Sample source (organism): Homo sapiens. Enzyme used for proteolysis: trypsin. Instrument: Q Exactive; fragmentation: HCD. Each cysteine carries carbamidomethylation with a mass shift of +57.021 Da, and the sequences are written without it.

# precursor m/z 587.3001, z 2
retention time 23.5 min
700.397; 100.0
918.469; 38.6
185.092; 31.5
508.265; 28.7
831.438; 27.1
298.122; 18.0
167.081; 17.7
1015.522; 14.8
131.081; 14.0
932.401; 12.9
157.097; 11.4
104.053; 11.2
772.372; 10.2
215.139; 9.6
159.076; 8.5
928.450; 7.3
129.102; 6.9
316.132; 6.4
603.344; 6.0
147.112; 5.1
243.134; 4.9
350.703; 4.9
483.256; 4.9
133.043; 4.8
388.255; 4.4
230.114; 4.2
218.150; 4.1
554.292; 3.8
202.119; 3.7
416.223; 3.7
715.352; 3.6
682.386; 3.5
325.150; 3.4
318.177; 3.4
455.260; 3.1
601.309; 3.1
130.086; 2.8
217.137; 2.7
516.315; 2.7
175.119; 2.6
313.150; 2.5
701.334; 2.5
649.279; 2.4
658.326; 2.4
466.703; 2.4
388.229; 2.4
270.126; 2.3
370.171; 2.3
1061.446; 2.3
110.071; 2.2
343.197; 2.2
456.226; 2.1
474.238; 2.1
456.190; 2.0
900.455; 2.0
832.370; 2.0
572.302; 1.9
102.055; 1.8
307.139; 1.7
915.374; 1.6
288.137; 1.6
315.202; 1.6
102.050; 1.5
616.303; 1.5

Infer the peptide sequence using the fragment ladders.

From precursor m/z 587.3001 and charge 2+, the neutral mass comes to 1172.586 Da.

y-ion ladder, read starting at the C-terminus, from H2O plus a proton (19.018):
y1 147.112: +128.094 = K
y2 218.150: +71.038 = A
y4 388.255: +170.105 = tentatively A + V, or G + L/I, order unknown
y5 516.315: +128.060 = Q
y6 603.344: +87.029 = S
y7 700.397: +97.053 = P
y8 831.438: +131.041 = M
y9 918.469: +87.031 = S
y10 1015.522: +97.053 = P
End of the y ladder to MH+: 158.07 = tentatively A + S, or G + T, order unknown

Reading, N- to C-terminus: <158.07>PSMPSQ<170.105>AK (unresolved stretches are given as masses).

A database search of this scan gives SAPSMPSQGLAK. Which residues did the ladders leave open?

158.07 Da is SA, whose residues add up to 158.069.
170.105 Da is GL, whose residues add up to 170.106.
Peptide mass: 1172.586 Da (calculated).

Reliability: 0.99
Fragment assignments:
ion	m/z
M immonium	104.053
y1-18	129.102
y1-17	130.086
a2	131.081
y1	147.112
int. PS-28	157.097
b2	159.076
int. PS-18	167.081
int. PS	185.092
y2	218.150
int. PSM-18	298.122
int. PSQ	313.150
int. PSM	316.132
b4-18	325.150
y7(2+)	350.703
int. PSQG	370.171
y4	388.255
y8(2+)	416.223
b5-18	456.190
int. PSQGL	483.256
y10(2+)	508.265
y5	516.315
int. PSQGLA	554.292
y6	603.344
y7-18	682.386
y7	700.397
y8	831.438
y9-18	900.455
y9	918.469
y10	1015.522
Further peaks fit a co-eluting peptide: LECGGGPWGNK (2+, m/z 587.77): b2 243.134, y3 318.177, y5 601.309, y6 658.326, y7 715.352, y8 772.372, y9 932.401, y10 1061.446